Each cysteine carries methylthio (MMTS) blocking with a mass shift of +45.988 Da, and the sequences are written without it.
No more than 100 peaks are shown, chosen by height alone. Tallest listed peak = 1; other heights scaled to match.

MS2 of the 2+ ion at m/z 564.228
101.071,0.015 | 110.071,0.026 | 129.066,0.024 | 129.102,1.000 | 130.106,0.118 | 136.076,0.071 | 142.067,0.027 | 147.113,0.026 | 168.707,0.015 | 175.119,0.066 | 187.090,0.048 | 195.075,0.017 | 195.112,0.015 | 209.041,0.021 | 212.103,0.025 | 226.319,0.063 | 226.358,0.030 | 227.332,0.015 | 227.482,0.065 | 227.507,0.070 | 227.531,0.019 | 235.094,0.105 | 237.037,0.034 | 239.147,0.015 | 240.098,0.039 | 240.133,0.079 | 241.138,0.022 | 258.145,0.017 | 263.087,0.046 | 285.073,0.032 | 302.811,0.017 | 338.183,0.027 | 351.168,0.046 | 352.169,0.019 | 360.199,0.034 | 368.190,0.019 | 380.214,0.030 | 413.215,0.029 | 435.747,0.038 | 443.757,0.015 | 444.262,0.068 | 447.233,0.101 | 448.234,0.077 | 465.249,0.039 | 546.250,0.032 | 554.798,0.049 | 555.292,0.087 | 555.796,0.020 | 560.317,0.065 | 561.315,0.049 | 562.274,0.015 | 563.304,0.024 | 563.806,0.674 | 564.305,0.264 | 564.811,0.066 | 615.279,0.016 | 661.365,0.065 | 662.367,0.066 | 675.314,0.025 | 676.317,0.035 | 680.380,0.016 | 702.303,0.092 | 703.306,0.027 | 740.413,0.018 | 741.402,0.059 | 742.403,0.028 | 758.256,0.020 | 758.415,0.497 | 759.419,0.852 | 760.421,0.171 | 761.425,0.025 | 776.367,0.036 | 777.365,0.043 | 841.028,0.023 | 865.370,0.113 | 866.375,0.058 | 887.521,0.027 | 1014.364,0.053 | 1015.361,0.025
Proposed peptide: LCYSSDHEK
Confidence: 0.90
Competing matches: none in contention
Formula: C46H70N12O17S2
Theoretical neutral mass: 1126.4423 Da
Source protein: Glutathione S-transferase Mu 3 (GSTM3, P21266)
Taxon: Homo sapiens
Fragment assignments: 110.071 (imm(H)), 129.102 (y1-H2O), 130.106 (y1-H2O iso1), 136.076 (imm(Y)), 147.113 (y1), 235.094 (a2), 258.145 (y2-H2O), 263.087 (b2), 413.215 (y3), 615.279 (y5), 702.303 (y6), 703.306 (y6 iso1), 865.370 (y7), 866.375 (y7 iso1), 1014.364 (y8), 1015.361 (y8 iso1)

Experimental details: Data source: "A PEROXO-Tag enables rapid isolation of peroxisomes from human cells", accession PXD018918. Sample origin: Homo sapiens. Experimental condition: strain: HEK293T; material: whole-cell lysate; extract: none (whole-cell digest); pool: Control-PEROXO and HA-PEROXO cells combined, high pH fractionated. The enzyme used for digestion was trypsin. These spectra were measured on Q Exactive HF-X.